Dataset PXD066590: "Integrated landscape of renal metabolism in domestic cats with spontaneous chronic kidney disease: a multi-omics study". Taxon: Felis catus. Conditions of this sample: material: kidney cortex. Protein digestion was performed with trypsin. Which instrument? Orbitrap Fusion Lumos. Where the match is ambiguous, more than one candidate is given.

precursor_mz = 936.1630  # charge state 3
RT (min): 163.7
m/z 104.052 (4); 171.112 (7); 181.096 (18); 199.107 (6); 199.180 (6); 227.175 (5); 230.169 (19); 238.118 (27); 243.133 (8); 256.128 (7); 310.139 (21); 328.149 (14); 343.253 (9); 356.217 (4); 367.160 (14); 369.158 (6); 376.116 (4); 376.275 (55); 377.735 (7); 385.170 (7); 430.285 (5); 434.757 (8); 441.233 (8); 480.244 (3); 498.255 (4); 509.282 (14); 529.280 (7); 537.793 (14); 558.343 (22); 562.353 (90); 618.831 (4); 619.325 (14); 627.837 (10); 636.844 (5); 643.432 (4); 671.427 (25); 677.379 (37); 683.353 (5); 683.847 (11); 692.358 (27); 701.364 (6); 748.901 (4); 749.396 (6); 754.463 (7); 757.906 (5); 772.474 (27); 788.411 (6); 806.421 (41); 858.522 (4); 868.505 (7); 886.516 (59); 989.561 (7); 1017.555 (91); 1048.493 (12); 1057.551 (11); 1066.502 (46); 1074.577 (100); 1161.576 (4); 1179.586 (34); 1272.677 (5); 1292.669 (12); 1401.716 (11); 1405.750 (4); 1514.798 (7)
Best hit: (tmt)-ISQLTNMGPTELLIEMEDWK(tmt)
Confidence: confident, 99%
Alternatives: none in contention
Formula: C119[13C]8H206N26[15N]2O38S2 | Error: -0.9 ppm | Explained intensity: 84% | Cleavages seen: 17 of 19 | Protein's organism: Felis catus | Residues the ladder does not order: P9-T10, E15-M16
Marked peaks: immonium M at 104.05; PT-CO internal at 171.11; PT-H2O internal at 181.10; PT internal at 199.11; LL-CO internal at 199.18; LL internal at 227.18; cleaved tag at 230.17; GPT-H2O internal at 238.12; EL internal at 243.13; GPT internal at 256.13; PTE-H2O internal at 310.14; PTE internal at 328.15; b1+ at 343.25; ELL internal at 356.22; MED internal at 376.12; y1+ at 376.28; GPTE internal at 385.17; b2+ at 430.29; PTEL internal at 441.23; b3+ at 558.34; y2+ at 562.35; a4+ at 643.43; b4+ at 671.43; y3+ at 677.38; b5-H2O+ at 754.46; b5+ at 772.47; y4-H2O+ at 788.41; y4+ at 806.42; a6+ at 858.52; b6-H2O+ at 868.51; b6+ at 886.52; a7+ at 989.56; b7+ at 1017.56; y6-H2O+ at 1048.49; b8-NH3+ at 1057.55; y6+ at 1066.50; b8+ at 1074.58; y7-H2O+ at 1161.58; y7+ at 1179.59; b10+ at 1272.68; y8+ at 1292.67; b11+ at 1401.72; y9+ at 1405.75; b12+ at 1514.80